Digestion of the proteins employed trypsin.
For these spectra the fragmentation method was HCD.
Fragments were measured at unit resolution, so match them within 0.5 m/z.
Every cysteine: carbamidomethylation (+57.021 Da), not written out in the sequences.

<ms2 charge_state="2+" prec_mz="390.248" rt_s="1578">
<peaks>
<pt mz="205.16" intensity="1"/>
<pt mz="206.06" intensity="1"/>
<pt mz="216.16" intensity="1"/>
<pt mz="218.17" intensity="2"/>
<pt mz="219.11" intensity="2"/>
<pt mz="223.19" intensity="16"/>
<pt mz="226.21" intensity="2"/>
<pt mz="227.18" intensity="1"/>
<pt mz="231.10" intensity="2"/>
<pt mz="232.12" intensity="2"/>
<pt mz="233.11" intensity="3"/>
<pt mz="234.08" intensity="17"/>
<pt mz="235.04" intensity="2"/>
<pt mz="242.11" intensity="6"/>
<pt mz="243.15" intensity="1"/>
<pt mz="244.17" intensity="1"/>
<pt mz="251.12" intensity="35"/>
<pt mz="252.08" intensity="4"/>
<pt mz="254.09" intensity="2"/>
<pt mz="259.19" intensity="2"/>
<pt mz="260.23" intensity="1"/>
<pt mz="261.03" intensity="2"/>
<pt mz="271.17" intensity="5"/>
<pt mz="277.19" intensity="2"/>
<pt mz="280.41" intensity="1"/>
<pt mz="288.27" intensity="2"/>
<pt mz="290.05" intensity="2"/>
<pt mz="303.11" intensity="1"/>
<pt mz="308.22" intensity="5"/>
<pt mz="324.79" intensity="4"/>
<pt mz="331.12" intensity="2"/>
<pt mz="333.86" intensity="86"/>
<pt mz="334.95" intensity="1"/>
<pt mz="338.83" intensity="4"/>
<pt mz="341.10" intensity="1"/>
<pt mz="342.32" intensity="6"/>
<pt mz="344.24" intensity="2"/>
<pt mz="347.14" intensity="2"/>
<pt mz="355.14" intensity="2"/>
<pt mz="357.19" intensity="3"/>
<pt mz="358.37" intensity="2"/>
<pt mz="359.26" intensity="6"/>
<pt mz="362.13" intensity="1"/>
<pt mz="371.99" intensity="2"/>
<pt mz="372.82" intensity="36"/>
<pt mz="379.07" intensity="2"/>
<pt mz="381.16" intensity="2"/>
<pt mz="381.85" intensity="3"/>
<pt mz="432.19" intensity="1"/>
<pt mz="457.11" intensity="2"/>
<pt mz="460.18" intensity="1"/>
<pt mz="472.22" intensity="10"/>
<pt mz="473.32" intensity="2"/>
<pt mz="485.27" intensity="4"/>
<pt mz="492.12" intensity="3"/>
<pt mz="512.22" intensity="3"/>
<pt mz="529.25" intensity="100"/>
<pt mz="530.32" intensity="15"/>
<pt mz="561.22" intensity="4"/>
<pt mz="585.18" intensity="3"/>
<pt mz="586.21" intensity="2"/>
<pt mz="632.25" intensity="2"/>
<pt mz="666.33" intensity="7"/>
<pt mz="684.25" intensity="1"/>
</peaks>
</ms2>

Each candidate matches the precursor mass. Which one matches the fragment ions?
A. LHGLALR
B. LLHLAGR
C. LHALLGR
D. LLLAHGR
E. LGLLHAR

Pick A, LHGLALR.

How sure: almost certain
Labelled peaks: 359.26 -> y3 | 472.22 -> y4 | 529.25 -> y5 | 666.33 -> y6 | 333.86 -> y6++ | 251.12 -> b2 | 308.22 -> b3 | 271.17 -> y2-NH3 | 512.22 -> y5-NH3 | 233.11 -> b2-H2O | 234.08 -> b2-NH3 | 290.05 -> b3-H2O | 223.19 -> a2 | 381.16 -> precursor-H2O++ | 473.32 -> y4 isotope | 530.32 -> y5 isotope